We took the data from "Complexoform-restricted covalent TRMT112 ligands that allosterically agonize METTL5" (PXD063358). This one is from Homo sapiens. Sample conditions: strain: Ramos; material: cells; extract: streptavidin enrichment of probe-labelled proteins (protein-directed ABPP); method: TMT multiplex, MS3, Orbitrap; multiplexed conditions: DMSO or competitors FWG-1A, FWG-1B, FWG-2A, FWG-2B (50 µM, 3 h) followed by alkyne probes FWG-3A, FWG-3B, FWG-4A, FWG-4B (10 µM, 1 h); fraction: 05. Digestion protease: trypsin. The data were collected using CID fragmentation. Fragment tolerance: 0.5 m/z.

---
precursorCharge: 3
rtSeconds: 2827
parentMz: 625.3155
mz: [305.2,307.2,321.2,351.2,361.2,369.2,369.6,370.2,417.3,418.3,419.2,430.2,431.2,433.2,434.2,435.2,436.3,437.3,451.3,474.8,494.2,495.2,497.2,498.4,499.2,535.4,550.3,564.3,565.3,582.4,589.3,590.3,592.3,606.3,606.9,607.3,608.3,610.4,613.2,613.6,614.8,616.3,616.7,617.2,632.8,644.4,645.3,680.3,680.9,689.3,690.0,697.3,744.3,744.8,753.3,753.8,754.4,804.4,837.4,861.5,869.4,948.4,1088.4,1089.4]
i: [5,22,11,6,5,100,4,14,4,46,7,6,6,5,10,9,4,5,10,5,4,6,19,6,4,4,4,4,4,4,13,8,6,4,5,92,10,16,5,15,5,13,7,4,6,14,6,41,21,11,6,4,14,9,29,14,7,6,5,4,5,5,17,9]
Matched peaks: 351.2 is y3-H2O+ | 369.2 is y3+ | 418.3 is b1+ | 419.2 is b1+ M+1 | 497.2 is y4+ | 498.4 is y4+ M+1 | 589.3 is b9++ | 610.4 is y5+ | 632.8 is b10++ | 644.4 is b3+ | 645.3 is b3+ M+1 | 680.3 is y13++ | 689.3 is b11++ | 697.3 is y6+ | 744.3 is b12-H2O++ | 753.3 is b12++ | 804.4 is b4+ | 861.5 is b5+ | 869.4 is y8+ | 948.4 is b6+
Sequence: [TMTpro]-LPEC[Carbamidomethyl]GSGDGSLQPPR
Certainty: confident
Modifications: a TMTpro tag on the N-terminus and carbamidomethylation on C4; Calculated monoisotopic mass: 1872.9325 Da; Bonds covered: 11 of 14; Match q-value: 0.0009; Organism: Homo sapiens; Observed mass: 1872.925 Da; Residues the ladder does not order: D8-G9, P13-R15